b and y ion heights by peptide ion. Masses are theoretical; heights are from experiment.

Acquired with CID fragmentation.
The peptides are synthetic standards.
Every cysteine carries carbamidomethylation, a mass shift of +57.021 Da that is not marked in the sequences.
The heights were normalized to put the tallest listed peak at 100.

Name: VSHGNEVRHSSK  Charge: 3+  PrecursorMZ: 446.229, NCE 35
440.225   100 [b8++], 357.206   79 [y6++], 575.789   75 [y10++], 507.260   61 [y9++], 619.305   31 [y11++]
624.274   25 [b6], 595.787   12 [b11++], 324.167   6 [b3], 187.108   5 [b2], 552.271   4 [b10++]
478.749   3 [y8++], 508.755   3 [b9++], 381.188   2 [b4], 147.113   2 [y1], 495.231   2 [b5]
234.145   2 [y2], 321.177   1 [y3], 713.405   1 [y6], 723.342   1 [b7], 458.236   1 [y4]
229.622   1 [y4++], 956.491   1 [y8], 614.337   1 [y5], 1103.534   1 [b10], 161.092   1 [y3++]
842.448   1 [y7]

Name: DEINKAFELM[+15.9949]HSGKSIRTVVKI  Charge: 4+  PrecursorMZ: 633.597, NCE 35
800.762   100 [b21+++], 763.103   55 [y20+++], 758.063   54 [b20+++], 725.409   42 [y19+++], 568.607   35 [b15+++]
662.907   27 [y12++], 594.377   22 [y11++], 606.301   22 [b16+++], 687.394   19 [y18+++], 245.077   17 [b2]
559.381   14 [y5], 621.017   13 [y16+++], 672.816   11 [b11++], 671.336   10 [b6], 550.861   10 [y10++]
736.424   10 [y13++], 966.540   10 [y17++], 716.332   10 [b12++], 947.447   9 [b8], 792.966   9 [y14++]
571.994   9 [y15+++], 604.287   8 [b10++], 474.227   8 [b8++], 828.567   7 [y7], 808.891   7 [b14++]
260.197   6 [y2], 491.285   6 [y13+++], 715.482   5 [y6], 818.404   5 [b7], 857.488   5 [y15++]
442.273   5 [y12+++], 530.769   5 [b9++], 658.335   5 [b17+++], 358.161   4 [b3], 358.245   4 [y6++]
458.303   4 [y8++], 458.334   4 [y4], 472.204   4 [b4], 931.022   3 [y16++], 852.406   3 [b15++]
1136.591   3 [b20++], 915.599   3 [y8], 359.265   3 [y3], 522.350   3 [y9++], 1087.609   2 [y19++]
1060.531   2 [b9], 744.843   2 [b13++], 477.891   2 [b12+++], 1030.588   2 [y18++], 396.587   2 [y11+++]
1207.566   2 [b10], 1087.057   2 [b19++], 1037.523   1 [b18++], 1100.715   1 [y10], 1208.673   1 [y21++]
336.172   1 [b6++], 280.194   1 [y5++], 367.577   1 [y10+++], 1187.747   1 [y11], 1043.693   1 [y9]
180.136   1 [y3++], 1344.625   1 [b11], 239.166   1 [y6+++], 1324.806   1 [y12]

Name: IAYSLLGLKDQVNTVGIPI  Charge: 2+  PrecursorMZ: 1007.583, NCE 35
893.509   100 [b17++], 836.967   91 [b16++], 1786.011   52 [b17], 808.456   24 [b15++], 1615.905   22 [b15]
831.497   20 [b8], 942.035   17 [b18++], 915.522   15 [y17++], 718.413   12 [b7], 1301.746   11 [b12]
790.475   10 [y15++], 661.392   9 [b6], 758.922   7 [b14++], 1202.678   7 [b11], 812.488   6 [y8]
733.932   6 [y14++], 959.592   6 [b9], 1183.668   6 [y11], 1415.789   5 [b13], 713.419   5 [y7]
399.260   4 [y4], 708.398   4 [b13++], 548.308   4 [b5], 833.991   3 [y16++], 648.880   3 [y12++]
1672.927   3 [b16], 677.390   3 [y13++], 342.239   3 [y3], 1353.774   3 [y13], 1516.837   3 [b14]
537.813   3 [b10++], 498.329   2 [y5], 1074.619   2 [b10], 651.377   2 [b12++], 1466.858   2 [y14]
480.300   2 [b9++], 1296.752   2 [y12], 599.376   2 [y6], 435.224   2 [b4], 348.192   1 [b3]
592.338   1 [y11++], 1579.942   1 [y15], 1055.573   1 [y10], 1666.974   1 [y16]